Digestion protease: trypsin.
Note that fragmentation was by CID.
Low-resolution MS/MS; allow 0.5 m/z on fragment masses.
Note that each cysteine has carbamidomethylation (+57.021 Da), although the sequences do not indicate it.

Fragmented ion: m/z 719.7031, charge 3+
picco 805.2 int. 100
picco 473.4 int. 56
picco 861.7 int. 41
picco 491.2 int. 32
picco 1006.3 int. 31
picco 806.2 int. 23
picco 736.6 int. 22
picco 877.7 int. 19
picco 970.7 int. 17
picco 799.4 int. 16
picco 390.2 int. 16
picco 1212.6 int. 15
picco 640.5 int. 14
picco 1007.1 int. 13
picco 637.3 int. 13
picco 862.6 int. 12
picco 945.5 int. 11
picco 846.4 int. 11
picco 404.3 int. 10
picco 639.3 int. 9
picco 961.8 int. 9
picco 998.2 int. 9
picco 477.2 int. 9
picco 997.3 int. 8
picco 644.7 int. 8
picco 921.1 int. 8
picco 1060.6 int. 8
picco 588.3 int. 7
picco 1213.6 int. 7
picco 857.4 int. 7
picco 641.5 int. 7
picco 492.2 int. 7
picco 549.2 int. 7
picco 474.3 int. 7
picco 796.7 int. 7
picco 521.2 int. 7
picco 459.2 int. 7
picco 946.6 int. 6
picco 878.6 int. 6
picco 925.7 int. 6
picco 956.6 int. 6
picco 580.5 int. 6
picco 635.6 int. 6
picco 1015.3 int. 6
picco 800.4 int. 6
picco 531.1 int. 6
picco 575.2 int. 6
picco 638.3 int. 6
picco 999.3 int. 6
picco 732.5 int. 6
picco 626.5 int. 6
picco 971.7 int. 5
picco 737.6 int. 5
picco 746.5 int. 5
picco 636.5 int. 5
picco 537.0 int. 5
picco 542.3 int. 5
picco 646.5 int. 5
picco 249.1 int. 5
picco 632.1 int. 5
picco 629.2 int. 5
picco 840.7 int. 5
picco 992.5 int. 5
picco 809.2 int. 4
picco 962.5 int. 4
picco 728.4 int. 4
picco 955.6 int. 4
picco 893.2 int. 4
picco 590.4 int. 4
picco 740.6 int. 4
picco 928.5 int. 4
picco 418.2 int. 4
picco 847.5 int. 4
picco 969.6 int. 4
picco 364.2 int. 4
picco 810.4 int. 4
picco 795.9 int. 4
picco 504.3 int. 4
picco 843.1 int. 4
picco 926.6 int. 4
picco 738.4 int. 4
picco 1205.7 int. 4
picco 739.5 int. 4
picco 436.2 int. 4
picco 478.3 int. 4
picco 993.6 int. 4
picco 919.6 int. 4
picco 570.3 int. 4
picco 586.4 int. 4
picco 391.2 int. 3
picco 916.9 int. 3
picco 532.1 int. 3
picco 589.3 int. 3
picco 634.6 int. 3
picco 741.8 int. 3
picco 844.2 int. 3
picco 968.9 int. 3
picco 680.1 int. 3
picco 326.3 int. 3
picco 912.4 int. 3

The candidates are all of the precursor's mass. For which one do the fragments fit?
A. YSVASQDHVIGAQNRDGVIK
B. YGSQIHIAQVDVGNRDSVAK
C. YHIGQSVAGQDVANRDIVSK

YGSQIHIAQVDVGNRDSVAK, choice B. Series b and y, matched ions: 5 for A, 25 for B and 7 for C.

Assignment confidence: 0.99
Annotated peaks:
m/z 404.3: y4
m/z 846.4: y8
m/z 945.5: y9 +V
m/z 473.4: y9(2+)
m/z 1060.6: y10 +D
m/z 736.6: y14(2+)
m/z 805.2: y15(2+) +H
m/z 861.7: y16(2+) +I
m/z 436.2: b4
m/z 799.4: b7 +IHI
m/z 1212.6: b11
m/z 877.7: b16(2+)
m/z 970.7: b18(2+) +SV
m/z 1006.3: b19(2+) +A
m/z 961.8: b18-H2O(2+)
m/z 800.4: b7 M+1
m/z 847.5: y8 M+1
m/z 946.6: y9 M+1
m/z 1213.6: b11 M+1